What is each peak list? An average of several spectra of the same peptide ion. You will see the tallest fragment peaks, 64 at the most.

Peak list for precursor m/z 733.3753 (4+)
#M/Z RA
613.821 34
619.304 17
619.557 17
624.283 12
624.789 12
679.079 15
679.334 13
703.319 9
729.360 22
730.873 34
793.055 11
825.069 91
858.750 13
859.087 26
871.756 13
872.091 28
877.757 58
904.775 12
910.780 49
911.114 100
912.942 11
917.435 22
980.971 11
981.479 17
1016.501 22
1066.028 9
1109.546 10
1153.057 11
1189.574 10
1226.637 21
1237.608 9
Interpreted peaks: 917.435: y8+; 1016.501: y9+ +V; 1226.637: y11+ +PI; 613.821: y11++; 730.873: y13++ +PH; 980.971: y17++; 1066.028: y19++ +GL; 1109.546: y20++ +S; 1153.057: y21++ +S; 825.069: y23+++ +PA; 858.750: y24+++ +T; 877.757: y25+++ +G; 910.780: y26+++ +V; 729.360: b22+++; 859.087: y24+++ isotope; 911.114: y26+++ isotope; 981.479: y17++ isotope
Best hit: SLVGTPASSGLHSFEPHPIVGDAWEALR - 90%
Molecular formula: C132H200N36O40 | Calculated monoisotopic mass: 2929.4723 Da | Bond coverage: 13 of 27 | Order taken from the database: S1-L2, P6-A7, G10-L11, H12-E15, P16-H17, P18-I19, G21-D22, A23-R28

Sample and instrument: Sample from Zea mays. The spectra were recorded with CID fragmentation.